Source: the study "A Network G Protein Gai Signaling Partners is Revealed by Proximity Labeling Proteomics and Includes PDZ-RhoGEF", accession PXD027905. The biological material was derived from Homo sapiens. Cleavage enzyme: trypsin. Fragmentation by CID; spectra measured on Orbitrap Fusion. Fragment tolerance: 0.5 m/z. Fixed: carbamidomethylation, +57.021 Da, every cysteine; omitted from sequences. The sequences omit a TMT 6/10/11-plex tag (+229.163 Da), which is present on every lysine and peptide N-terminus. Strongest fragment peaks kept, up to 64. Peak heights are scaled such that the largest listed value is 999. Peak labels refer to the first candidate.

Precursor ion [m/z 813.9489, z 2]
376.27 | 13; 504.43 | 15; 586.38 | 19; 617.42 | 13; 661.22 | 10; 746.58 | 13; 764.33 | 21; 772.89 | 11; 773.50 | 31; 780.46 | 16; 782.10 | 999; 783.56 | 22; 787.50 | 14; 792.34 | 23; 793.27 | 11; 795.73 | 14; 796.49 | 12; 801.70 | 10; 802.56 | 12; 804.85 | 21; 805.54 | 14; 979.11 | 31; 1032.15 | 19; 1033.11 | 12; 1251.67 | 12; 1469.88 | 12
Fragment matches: y1 +K at 376.27 | y3 +IQ at 617.42 | b3 +VQE at 586.38 | b8 at 1251.67 | p-H2O²⁺ at 804.85
Best match: VQEM(ox)NYIQK (prob. 90%)
Molecular formula: C66[13C]8H121N15[15N]2O21S
Calculated monoisotopic mass: 1625.8853 Da
Precursor error: -1.2 ppm
Intensity explained: 6%
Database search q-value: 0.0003
From protein: Long-chain-fatty-acid--CoA ligase 4 (ACSL4, O60488)
Taxon: Homo sapiens
Order not fixed by the main ion series: V1-E3, M4-Y6, I7-Q8